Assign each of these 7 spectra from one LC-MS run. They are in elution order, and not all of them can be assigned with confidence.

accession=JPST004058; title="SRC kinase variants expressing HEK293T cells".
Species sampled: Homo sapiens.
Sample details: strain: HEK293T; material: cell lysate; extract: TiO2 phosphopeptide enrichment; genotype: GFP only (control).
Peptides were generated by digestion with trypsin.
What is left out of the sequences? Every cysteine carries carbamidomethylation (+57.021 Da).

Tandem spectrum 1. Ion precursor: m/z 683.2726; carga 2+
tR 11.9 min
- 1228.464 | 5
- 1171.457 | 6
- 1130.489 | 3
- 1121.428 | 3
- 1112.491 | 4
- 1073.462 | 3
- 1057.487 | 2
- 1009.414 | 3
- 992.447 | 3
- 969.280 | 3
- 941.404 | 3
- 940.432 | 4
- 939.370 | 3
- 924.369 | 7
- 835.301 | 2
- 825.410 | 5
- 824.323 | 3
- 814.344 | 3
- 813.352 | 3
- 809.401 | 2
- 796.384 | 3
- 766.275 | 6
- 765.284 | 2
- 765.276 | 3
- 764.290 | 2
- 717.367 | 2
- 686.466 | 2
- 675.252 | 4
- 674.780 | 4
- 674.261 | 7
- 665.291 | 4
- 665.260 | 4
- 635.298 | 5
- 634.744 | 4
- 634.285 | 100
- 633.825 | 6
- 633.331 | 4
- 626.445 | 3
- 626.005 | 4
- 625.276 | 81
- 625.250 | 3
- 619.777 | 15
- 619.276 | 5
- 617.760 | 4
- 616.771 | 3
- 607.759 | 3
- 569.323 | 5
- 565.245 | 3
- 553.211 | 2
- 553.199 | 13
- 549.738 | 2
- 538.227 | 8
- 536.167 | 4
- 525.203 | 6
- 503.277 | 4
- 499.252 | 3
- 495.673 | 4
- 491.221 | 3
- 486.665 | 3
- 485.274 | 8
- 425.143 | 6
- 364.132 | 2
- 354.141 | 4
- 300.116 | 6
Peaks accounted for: y(7) (813.352), y(8) (941.404), y(10) (1171.457), y(11) (1228.464), b(4) (425.143), b(5) (553.199), b(7) (765.284), y(5)-H3PO4 (503.277), y(8)-NH3 (924.369), y(11)-H3PO4 (1130.489), p-H3PO4(2+) (634.285), p-H2O(2+) (674.261)
Matches:
1. HGDDQPDS(ph)SSLK (35%)
2. HGDDQPDSS(ph)SLK (35%)
3. HGDDQPDSSS(ph)LK (30%)
Source protein: Trafficking protein particle complex subunit 10 (TRAPPC10, P48553)

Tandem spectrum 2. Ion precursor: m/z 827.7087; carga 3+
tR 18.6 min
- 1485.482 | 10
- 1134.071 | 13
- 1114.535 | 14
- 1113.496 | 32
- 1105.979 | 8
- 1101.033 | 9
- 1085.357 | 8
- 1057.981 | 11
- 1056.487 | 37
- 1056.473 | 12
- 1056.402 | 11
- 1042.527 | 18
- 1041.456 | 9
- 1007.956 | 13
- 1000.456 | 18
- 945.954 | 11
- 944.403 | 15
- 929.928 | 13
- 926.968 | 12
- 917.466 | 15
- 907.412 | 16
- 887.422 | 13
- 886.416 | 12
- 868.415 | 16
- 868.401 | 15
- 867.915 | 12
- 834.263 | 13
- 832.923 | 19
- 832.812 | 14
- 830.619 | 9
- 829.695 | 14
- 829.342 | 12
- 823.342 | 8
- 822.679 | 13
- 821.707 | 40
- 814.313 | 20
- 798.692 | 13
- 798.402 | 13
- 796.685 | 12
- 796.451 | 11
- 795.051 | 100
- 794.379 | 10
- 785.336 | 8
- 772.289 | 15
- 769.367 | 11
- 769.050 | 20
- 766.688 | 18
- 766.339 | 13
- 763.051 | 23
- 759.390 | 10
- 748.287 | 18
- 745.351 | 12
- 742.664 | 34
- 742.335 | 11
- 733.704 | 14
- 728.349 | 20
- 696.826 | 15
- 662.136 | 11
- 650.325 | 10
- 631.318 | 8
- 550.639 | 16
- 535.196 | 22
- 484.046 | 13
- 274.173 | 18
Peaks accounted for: y(8) (944.403), y(9) (1041.456), y(15)(2+) (867.915), y(19)(2+) (1113.496), y(19)(3+) (742.664), b(9) (1000.456), b(14)(2+) (769.367), b(16)(2+) (886.416), b(17)(2+) (929.928), y(7)-H2O (829.342), y(18)-NH3(2+) (1056.473), b(20)-H3PO4(2+) (1056.487), p-H3PO4(3+) (795.051), p-H2O(3+) (821.707), y(15)(2+)+i (868.415)
Matches:
1. SPAPVQS(ph)PRPQSQPPHSSPS(ph)PR (40%)
2. SPAPVQS(ph)PRPQSQPPHSS(ph)PSPR (25%)
3. S(ph)PAPVQSPRPQSQPPHSSPS(ph)PR (5%)
4. SPAPVQS(ph)PRPQSQPPHS(ph)SPSPR (5%)

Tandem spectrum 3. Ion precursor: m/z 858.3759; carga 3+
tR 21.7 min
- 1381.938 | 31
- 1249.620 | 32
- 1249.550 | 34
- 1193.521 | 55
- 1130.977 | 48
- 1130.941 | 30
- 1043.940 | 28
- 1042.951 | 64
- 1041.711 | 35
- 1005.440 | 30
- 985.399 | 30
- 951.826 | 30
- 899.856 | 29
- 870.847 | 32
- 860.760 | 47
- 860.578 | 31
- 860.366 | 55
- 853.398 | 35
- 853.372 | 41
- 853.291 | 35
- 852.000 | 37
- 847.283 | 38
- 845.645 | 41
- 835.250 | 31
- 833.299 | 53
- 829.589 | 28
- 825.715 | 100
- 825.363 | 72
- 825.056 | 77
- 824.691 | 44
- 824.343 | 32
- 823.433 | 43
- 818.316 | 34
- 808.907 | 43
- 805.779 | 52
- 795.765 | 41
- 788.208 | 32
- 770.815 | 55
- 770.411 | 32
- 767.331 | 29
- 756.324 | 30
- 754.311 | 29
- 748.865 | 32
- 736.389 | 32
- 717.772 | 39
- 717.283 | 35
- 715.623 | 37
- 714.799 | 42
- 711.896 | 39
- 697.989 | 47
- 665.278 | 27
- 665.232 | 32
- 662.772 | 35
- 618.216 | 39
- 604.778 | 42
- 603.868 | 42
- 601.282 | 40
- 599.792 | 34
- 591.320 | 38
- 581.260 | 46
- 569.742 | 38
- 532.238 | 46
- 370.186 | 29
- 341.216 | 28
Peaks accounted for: y(12) (1249.550), y(21)(2+) (1130.941), b(9)(2+) (569.742), b(11)(2+) (662.772), b(13)(2+) (770.815), b(15)(2+) (870.847), p-H3PO4(3+) (825.715)
Matches:
1. RRASWAS(ph)ENGETDAEGTQMTPAK (35%)
2. RRAS(ph)WASENGETDAEGTQMTPAK (25%)

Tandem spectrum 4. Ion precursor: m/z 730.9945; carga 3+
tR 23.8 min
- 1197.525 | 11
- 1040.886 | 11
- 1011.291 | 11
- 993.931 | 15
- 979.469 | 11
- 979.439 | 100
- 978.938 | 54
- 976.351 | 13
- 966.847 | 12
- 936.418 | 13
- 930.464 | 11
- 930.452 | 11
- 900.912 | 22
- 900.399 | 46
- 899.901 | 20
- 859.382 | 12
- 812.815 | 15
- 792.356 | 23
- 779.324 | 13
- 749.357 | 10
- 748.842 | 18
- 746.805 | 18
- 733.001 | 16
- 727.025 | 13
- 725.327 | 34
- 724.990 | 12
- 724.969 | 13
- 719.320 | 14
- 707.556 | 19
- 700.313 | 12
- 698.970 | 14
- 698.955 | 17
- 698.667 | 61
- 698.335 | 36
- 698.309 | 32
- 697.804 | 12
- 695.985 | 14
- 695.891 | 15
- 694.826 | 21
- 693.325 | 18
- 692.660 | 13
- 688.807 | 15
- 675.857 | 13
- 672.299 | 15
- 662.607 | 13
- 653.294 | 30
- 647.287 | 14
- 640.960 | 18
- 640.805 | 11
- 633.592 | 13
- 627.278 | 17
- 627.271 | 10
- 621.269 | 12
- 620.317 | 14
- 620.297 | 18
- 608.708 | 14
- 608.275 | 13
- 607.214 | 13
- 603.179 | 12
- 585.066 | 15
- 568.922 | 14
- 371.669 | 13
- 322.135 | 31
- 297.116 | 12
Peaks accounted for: y(11)(2+) (640.805), y(12)(2+) (698.309), y(13)(2+) (748.842), y(14)(2+) (792.356), y(16)(2+) (899.901), y(18)(2+) (978.938), b(3) (322.135), b(6) (608.275), b(12)(2+) (627.271), b(8)-NH3 (779.324), p-H3PO4(3+) (698.335), p-H2O(3+) (724.990), p-NH3(3+) (725.327), p-H3PO4(3+)+i (698.667), y(18)(2+)+i (979.439)
Matches:
1. SFSASQSTDREGAS(ph)PVTEVR (85%)
Source protein: Zinc finger and BTB domain-containing protein 21 (ZBTB21, Q9ULJ3)

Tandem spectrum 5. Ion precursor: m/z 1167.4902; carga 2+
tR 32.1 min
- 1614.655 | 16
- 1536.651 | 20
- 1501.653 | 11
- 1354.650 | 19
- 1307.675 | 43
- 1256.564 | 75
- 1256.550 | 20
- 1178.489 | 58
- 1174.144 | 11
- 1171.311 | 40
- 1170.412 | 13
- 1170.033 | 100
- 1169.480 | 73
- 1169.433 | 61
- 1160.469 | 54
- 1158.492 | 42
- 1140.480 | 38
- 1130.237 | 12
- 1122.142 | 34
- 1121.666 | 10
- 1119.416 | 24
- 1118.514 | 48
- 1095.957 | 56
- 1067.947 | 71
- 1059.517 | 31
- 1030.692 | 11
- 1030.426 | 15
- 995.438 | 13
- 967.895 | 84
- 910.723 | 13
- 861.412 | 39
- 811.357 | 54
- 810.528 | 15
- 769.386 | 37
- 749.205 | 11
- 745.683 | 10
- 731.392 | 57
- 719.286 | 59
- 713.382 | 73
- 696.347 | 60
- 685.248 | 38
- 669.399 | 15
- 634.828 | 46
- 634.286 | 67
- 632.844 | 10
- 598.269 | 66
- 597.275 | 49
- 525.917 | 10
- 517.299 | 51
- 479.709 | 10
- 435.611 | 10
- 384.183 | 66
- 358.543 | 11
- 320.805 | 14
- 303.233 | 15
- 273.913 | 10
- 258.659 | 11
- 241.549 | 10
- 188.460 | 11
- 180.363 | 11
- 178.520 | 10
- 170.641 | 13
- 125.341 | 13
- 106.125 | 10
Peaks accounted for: y(5) (517.299), y(7) (731.392), y(11) (1256.564), b(7) (719.286), y(7)-H2O (713.382), y(10)-H3PO4 (1059.517), y(10)-NH3 (1140.480), b(4)-H2O (384.183), b(11)-NH3 (1160.469), p-H3PO4(2+) (1118.514), p-H2O(2+) (1158.492)
Matches:
1. SNSLDDSTEEVQS(ph)MDVSPVSK (35%)
2. SNSLDDSTEEVQSMDVS(ph)PVSK (35%)
3. SNSLDDSTEEVQSMDVSPVS(ph)K (15%)
Source protein: MAP7 domain-containing protein 2 (MAP7D2, Q96T17)

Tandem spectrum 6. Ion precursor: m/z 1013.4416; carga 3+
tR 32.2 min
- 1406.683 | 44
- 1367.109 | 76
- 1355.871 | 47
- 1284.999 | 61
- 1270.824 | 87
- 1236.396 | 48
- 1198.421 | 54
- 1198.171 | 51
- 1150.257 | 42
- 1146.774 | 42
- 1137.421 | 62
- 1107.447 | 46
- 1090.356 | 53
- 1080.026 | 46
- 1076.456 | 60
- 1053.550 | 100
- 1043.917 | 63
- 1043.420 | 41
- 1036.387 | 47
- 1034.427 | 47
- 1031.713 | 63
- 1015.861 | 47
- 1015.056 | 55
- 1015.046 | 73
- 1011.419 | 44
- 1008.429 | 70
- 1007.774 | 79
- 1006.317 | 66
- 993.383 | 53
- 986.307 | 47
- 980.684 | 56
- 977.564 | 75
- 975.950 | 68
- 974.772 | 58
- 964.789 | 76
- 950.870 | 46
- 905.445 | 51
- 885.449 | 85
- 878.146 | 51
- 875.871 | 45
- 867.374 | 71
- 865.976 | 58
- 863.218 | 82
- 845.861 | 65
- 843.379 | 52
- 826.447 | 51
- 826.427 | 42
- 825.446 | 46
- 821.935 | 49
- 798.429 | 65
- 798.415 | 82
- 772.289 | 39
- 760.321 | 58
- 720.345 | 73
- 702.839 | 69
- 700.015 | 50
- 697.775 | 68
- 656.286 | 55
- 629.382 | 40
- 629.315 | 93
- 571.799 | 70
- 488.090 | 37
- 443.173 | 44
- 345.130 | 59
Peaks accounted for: y(7) (798.415), y(8) (885.449), y(14)(2+) (720.345), y(18)(2+) (993.383), y(20)(2+) (1107.447), b(5) (629.315), b(7) (825.446), b(9) (1053.550), p-NH3(3+) (1007.774)
Matches:
1. IKEEEPVEVDS(ph)S(ph)PPDSPASSPCSPPLK (20%)
2. IKEEEPVEVDSS(ph)PPDS(ph)PASSPCSPPLK (15%)
3. IKEEEPVEVDS(ph)SPPDS(ph)PASSPCSPPLK (10%)
4. IKEEEPVEVDSS(ph)PPDSPAS(ph)SPCSPPLK (5%)

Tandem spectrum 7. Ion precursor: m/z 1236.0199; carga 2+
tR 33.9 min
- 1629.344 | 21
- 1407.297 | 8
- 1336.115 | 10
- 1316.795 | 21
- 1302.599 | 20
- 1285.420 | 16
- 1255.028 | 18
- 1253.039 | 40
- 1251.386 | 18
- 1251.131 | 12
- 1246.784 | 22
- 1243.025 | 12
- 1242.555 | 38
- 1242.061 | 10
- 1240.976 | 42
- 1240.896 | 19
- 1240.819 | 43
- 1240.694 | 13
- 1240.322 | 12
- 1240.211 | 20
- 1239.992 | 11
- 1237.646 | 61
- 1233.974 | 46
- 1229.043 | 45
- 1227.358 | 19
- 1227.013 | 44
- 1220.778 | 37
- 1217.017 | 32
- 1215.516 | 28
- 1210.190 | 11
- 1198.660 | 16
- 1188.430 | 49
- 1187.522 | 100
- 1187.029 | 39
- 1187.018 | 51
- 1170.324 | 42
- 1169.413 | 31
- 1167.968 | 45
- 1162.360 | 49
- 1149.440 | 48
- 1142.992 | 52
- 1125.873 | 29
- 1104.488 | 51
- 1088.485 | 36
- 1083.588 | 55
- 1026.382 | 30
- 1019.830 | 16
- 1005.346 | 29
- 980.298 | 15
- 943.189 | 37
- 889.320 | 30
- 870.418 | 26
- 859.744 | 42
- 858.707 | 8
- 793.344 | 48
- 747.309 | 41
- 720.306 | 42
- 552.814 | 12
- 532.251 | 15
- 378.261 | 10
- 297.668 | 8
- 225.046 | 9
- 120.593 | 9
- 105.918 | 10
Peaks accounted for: y(8) (870.418), y(12) (1302.599), b(12) (1169.413), p-H3PO4(2+) (1187.029), p-H2O(2+) (1227.013), p-H3PO4(2+)+i (1187.522)
Matches:
1. VS(ph)PAS(ph)PAGSPSADFAVHGESLGDR (15%)
2. VS(ph)PASPAGS(ph)PSADFAVHGESLGDR (10%)
3. VS(ph)PASPAGSPS(ph)ADFAVHGESLGDR (10%)
4. FPPQCYATQYQDY(ph)SLSSAHK (10%)